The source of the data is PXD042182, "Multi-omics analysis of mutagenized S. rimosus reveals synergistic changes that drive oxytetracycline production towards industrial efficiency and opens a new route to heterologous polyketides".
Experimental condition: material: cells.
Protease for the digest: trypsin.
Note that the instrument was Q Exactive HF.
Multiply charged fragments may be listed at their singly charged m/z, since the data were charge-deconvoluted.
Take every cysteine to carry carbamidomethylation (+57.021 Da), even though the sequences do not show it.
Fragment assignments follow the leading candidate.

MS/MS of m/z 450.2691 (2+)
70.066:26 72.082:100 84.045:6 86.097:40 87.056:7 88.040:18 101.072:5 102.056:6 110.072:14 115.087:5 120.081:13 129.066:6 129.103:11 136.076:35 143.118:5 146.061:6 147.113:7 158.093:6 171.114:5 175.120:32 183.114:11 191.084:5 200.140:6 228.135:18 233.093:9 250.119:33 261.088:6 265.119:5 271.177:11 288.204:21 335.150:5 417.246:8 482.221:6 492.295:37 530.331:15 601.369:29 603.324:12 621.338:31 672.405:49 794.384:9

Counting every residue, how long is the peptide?
9 residues.

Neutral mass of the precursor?
Mass (neutral) 898.524 Da, computed as (m/z − 1.00728) × 2.

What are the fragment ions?
175.120 (y1) | 288.204 (y2) | 417.246 (y3) | 530.331 (y4) | 601.369 (y5) | 672.405 (y6) | 129.066 (b2) | 228.135 (b3) | 158.093 (y1-NH3) | 271.177 (y2-NH3) | 101.072 (a2) | 200.140 (a3) | 143.118 (int. VA-CO) | 171.114 (int. VA) | 72.082 (imm. V) | 84.045 (imm. E-H2O) | 86.097 (imm. L/I) | 102.056 (imm. E)

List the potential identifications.
1) AGVAALELR [0.99]

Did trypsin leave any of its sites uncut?
None present.

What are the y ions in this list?
y1, y2, y3, y4, y5 and y6.

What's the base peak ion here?
Peak m/z 72.082 -> imm. V: the immonium ion of valine.